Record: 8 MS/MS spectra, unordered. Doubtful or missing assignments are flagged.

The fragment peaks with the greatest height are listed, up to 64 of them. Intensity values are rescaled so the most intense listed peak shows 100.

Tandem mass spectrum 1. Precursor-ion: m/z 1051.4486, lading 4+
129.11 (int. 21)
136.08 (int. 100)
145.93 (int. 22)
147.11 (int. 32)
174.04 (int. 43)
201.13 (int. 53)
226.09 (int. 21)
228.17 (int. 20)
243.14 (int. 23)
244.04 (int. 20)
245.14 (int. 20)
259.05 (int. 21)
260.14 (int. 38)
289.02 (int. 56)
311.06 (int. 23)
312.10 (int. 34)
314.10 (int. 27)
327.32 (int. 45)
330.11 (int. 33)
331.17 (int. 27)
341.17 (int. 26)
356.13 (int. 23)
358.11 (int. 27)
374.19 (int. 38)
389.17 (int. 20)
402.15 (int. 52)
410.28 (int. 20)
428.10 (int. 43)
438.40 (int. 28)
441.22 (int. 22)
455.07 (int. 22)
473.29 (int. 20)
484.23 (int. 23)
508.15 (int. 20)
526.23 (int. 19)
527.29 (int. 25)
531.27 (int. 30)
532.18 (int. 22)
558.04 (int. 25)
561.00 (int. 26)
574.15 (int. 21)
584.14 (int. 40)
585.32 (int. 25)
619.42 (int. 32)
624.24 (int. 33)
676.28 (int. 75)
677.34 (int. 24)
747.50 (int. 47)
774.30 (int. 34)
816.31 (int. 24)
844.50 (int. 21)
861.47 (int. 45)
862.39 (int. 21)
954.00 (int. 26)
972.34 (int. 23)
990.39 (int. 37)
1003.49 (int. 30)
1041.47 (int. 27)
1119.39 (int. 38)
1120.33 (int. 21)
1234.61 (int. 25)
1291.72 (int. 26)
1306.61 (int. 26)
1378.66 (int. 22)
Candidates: unassigned

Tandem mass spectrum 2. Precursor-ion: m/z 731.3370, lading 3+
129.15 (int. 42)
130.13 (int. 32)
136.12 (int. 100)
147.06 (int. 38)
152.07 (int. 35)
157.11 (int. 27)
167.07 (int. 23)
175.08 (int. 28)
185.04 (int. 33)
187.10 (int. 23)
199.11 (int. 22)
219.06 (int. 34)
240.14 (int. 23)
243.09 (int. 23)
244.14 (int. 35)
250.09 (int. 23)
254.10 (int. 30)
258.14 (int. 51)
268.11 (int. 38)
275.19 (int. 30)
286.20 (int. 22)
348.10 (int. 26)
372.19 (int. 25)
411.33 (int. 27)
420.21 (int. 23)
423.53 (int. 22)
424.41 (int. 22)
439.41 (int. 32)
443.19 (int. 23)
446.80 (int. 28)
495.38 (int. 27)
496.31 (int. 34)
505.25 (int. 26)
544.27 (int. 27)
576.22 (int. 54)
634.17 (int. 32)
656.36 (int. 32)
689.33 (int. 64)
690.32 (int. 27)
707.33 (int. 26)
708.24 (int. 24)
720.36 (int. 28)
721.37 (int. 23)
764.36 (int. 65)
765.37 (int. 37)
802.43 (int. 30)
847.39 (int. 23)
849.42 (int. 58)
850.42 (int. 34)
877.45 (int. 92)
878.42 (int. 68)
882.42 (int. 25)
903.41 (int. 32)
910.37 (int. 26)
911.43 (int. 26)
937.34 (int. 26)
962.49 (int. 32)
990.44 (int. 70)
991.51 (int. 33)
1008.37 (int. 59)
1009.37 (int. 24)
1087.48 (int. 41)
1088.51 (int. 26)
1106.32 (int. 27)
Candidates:
1. RPGPSPDGLLEEGS(ph)PTM(ox)VEK - 0.95
Precursor mass error: +1.1 ppm
Source protein: Anoctamin-8 (Ano8, Q6PB70)
Annotation: a1 or y1-H2O = 129.15; y1 = 147.06; b2 = 254.10; b9(2+) = 439.41; b5 = 495.38; y4-NH3 = 505.25; b7-H2O = 689.33; b7 = 707.33; y6 = 720.36; b8 = 764.36; b8 isotope = 765.37; y15(2+) = 849.42; b9 = 877.45; b18-H3PO4(2+) = 910.37; b10 = 990.44; b10 isotope = 991.51

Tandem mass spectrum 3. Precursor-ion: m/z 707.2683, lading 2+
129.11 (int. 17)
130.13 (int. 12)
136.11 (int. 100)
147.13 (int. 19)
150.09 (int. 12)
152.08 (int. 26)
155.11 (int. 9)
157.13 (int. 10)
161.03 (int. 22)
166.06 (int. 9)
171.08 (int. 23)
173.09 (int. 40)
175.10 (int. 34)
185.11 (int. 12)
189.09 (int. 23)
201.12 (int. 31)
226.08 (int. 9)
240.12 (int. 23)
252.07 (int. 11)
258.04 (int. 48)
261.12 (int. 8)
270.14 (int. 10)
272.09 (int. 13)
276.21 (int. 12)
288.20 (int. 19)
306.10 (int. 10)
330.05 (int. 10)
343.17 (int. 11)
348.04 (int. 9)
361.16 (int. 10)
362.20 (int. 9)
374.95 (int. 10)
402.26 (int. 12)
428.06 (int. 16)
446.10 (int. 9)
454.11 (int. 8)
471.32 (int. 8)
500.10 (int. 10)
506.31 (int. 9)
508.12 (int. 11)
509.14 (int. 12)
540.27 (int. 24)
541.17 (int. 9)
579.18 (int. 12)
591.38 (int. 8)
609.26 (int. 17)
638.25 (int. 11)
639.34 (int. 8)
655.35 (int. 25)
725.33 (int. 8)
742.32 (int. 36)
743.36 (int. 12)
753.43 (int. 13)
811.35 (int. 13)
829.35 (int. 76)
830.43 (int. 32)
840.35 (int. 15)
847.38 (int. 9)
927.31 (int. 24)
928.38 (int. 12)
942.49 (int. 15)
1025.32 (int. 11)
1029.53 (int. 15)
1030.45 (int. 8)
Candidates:
1. TSSLSSDS(ph)S(ph)NLR - 0.75
2. TSSLSS(ph)DSS(ph)NLR - 0.15
Same sequence; the site is what is uncertain.
Source protein: Dysbindin domain-containing protein 2 (Dbndd2, Q9CRD4)
Annotation (first sequence): y1-H2O = 157.13; a2 = 161.03; b2-H2O = 171.08; y1 = 175.10; b2 = 189.09; b3-H2O = 258.04; y2-H2O = 270.14; b3 = 276.21; y2 = 288.20; a4 = 361.16; y3 = 402.26; y4-H3PO4 = 471.32; y5-H3PO4 = 638.25; y6-H3PO4 = 753.43; y7-H3PO4 = 840.35; y8-H3PO4 = 927.31; y8-H3PO4 isotope = 928.38; y8 = 1025.32

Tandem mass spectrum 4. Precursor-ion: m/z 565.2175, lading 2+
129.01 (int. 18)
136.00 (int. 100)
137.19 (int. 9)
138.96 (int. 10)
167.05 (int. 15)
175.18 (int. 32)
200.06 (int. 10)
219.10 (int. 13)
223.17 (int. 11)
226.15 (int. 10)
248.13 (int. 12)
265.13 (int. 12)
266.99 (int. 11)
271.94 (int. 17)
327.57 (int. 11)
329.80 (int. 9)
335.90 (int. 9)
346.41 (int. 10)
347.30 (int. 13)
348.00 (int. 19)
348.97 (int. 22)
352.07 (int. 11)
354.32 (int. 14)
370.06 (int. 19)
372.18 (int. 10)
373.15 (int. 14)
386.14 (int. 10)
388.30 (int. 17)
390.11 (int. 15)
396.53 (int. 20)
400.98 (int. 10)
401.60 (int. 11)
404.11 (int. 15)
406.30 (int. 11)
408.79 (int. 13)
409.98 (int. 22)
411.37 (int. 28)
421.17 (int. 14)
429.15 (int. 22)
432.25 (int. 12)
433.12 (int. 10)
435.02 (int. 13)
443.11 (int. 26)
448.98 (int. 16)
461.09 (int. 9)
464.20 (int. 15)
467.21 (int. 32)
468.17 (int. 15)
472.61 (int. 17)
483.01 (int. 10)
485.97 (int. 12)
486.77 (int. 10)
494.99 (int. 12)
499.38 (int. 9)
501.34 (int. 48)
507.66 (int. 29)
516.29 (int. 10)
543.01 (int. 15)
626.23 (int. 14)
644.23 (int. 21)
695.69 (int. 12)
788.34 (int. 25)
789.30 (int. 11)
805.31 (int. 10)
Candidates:
1. SSS(ph)GSTHSGSR - 0.40
2. SSSGS(ph)THSGSR - 0.20
3. S(ph)SSGSTHSGSR - 0.15
4. SS(ph)SGSTHSGSR - 0.15
Same sequence; the site is what is uncertain.
Source protein: Zinc finger Ran-binding domain-containing protein 2 (Zranb2, Q9R020)
Annotation (first sequence): y1 or b2 = 175.18; y4 = 406.30; b5 = 485.97; parent-H3PO4(2+) = 516.29; b7-H3PO4 or y6-H2O = 626.23; y6 = 644.23; y8 = 788.34; y8 isotope = 789.30

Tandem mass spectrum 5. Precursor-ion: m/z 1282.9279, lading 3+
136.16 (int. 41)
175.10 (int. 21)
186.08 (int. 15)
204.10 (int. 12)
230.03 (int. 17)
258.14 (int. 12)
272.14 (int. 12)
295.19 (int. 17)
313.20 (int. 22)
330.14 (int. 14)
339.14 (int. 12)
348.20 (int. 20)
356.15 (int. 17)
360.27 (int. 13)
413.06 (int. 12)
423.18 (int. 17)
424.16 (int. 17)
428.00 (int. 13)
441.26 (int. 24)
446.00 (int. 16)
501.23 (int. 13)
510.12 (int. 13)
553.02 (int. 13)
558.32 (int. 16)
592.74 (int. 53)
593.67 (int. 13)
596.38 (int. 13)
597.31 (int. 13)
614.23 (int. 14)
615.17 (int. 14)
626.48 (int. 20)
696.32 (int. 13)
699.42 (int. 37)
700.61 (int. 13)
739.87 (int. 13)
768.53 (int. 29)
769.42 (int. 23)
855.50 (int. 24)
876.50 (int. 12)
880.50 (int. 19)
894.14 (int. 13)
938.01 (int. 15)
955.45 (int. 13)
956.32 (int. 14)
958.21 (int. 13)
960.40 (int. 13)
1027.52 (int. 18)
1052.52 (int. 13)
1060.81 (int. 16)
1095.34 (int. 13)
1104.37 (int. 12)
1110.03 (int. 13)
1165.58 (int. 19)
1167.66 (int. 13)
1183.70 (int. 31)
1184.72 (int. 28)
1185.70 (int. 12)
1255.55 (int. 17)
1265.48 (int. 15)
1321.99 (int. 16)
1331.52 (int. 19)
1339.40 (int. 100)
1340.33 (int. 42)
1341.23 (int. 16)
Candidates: not identified

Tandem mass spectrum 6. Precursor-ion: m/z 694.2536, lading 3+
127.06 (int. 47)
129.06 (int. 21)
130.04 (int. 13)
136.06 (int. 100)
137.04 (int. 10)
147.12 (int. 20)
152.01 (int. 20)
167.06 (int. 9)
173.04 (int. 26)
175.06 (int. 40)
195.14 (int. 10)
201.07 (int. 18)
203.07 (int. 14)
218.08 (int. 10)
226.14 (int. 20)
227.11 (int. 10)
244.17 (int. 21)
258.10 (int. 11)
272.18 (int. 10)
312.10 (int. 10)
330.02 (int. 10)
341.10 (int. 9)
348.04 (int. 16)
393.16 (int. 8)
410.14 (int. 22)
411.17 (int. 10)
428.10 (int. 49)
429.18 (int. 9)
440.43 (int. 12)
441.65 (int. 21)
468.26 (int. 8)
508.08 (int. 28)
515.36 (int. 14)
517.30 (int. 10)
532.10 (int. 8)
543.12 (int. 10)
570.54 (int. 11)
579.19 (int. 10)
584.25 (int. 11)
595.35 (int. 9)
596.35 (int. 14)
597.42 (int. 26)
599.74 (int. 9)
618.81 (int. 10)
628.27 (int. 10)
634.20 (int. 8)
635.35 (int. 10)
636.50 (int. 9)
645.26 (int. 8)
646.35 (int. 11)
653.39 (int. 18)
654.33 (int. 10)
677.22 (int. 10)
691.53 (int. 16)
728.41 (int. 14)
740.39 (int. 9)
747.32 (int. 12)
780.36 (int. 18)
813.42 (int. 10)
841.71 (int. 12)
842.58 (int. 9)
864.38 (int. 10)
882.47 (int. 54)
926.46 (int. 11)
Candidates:
1. AMGDEDS(ph)GDS(ph)DTSPKPSPK - 0.50
2. AMGDEDS(ph)GDSDTS(ph)PKPSPK - 0.10
3. AMGDEDSGDSDTS(ph)PKPS(ph)PK - 0.10
4. AMGDEDSGDS(ph)DTS(ph)PKPSPK - 0.10
Same sequence; the site is what is uncertain.
Annotation (first sequence): y1-H2O = 129.06; y1 = 147.12; a2 = 175.06; b2 = 203.07; y2-H2O = 226.14; y2 = 244.17; y4 = 428.10; y4 isotope = 429.18; y6-H2O = 635.35; y6 = 653.39; y6 isotope = 654.33; y7 = 740.39

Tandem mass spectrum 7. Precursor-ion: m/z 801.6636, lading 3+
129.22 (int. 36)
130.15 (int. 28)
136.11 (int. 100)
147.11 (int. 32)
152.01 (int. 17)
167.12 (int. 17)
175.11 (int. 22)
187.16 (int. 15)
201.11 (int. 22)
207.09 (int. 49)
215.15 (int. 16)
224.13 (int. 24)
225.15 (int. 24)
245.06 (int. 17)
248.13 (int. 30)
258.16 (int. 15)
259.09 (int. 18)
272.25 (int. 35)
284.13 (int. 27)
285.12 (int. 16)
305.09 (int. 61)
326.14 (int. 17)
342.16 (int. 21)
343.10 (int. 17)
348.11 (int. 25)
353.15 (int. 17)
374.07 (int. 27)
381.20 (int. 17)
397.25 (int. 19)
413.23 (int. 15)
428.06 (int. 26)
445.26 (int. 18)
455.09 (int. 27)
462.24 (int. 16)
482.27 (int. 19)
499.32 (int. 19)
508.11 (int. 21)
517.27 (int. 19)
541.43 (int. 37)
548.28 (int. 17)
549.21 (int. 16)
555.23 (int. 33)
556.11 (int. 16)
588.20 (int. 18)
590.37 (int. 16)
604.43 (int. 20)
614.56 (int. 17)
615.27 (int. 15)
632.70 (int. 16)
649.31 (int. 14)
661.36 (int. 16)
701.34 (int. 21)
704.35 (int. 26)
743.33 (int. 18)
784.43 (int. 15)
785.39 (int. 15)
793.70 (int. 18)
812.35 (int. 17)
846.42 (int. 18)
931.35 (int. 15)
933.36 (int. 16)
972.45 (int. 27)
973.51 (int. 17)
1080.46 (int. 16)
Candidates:
1. HS(ph)PGEITGPGGHFMTSDSS(ph)LTK - 0.50
2. HS(ph)PGEITGPGGHFMTSDS(ph)SLTK - 0.40
Same sequence; the site is what is uncertain.
Source protein: Microtubule-associated protein 1A (Map1a, Q9QYR6)
Annotation (first sequence): y1-H2O = 129.22; y1 = 147.11; b2-H3PO4 = 207.09; y2 = 248.13; b2 = 305.09; a3 = 374.07; b8-H3PO4(2+) = 381.20; y5-H3PO4 = 517.27; b12-H3PO4(2+) = 555.23; b5 = 588.20; b12(2+) = 604.43; y5 = 615.27; b6 = 701.34; b7-H3PO4 = 704.35; b14(2+) = 743.33; b15(2+) = 793.70

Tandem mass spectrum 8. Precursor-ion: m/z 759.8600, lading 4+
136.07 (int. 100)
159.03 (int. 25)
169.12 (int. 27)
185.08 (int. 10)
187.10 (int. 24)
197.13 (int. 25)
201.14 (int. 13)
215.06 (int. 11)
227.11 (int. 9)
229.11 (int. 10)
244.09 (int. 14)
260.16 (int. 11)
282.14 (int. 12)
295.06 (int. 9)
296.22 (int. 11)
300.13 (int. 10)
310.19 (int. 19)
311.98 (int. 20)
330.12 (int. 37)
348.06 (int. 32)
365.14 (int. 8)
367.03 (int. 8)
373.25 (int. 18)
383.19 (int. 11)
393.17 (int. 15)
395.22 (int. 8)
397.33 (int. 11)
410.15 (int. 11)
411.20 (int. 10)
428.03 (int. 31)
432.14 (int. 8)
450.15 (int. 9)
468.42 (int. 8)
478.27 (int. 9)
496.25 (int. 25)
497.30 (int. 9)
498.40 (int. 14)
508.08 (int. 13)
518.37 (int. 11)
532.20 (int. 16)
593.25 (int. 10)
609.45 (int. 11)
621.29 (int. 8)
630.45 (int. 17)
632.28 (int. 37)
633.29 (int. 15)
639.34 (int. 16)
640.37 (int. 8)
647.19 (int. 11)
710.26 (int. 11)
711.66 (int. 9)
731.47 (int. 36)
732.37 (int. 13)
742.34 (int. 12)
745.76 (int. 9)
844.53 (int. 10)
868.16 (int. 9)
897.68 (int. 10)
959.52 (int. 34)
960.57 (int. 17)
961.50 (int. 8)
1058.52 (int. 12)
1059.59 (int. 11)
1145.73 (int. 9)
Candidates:
1. ADLPVITIDPAS(ph)PQS(ph)PESVDLVNEELK - 0.75
2. ADLPVIT(ph)IDPASPQS(ph)PESVDLVNEELK - 0.05
3. ADLPVIT(ph)IDPAS(ph)PQSPESVDLVNEELK - 0.05
Same sequence; the site is what is uncertain.
Source protein: Sodium/hydrogen exchanger 1 (Slc9a1, Q61165)
Annotation (first sequence): a2 = 159.03; b2-H2O = 169.12; b2 = 187.10; y2 = 260.16; b3-H2O = 282.14; b3 = 300.13; b4 = 397.33; b5-H2O = 478.27; b5 = 496.25; b5 isotope = 497.30; y4 = 518.37; b6 = 609.45; y5 = 632.28; y5 isotope = 633.29; y6 = 731.47; y6 isotope = 732.37; y7 = 844.53; b17-H3PO4(2+) = 897.68; y8 = 959.52; y8 isotope = 960.57; y9 or y19-H3PO4(2+) = 1058.52; y10 = 1145.73

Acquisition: Sample: Mus musculus. Instrument of acquisition: Orbitrap Fusion Lumos. Fragment tolerance: 0.5 m/z.